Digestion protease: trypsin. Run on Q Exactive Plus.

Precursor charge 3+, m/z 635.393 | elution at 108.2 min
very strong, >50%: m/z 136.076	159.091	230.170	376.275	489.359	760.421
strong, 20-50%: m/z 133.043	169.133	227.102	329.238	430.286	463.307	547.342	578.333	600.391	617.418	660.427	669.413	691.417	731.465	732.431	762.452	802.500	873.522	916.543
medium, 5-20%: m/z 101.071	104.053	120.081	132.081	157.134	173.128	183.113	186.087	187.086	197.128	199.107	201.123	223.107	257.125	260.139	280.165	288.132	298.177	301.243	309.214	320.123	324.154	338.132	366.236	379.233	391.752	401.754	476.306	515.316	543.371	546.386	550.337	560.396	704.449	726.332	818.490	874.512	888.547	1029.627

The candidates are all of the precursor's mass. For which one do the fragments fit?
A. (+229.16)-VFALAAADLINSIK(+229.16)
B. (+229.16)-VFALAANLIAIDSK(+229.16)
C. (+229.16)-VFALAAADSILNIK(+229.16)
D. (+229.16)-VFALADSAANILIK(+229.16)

Option B: (+229.16)-VFALAANLIAIDSK(+229.16). Matches (b and y ions) = 8 for A, 13 for B, 8 for C and 7 for D.

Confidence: near certain
What each peak is: 376.275 -> y1 +K(+229.16), 463.307 -> y2 +S, 578.333 -> y3 +D, 691.417 -> y4 +I, 762.452 -> y5 +A, 329.238 -> b1 +(+229.16)-V, 476.306 -> b2 +F, 547.342 -> b3 +A, 660.427 -> b4 +L, 731.465 -> b5 +A, 802.500 -> b6 +A, 916.543 -> b7 +N, 1029.627 -> b8 +L, 301.243 -> a1, 888.547 -> a7, 257.125 -> AAN internal, 120.081 -> Imm-F, 230.170 -> cleaved tag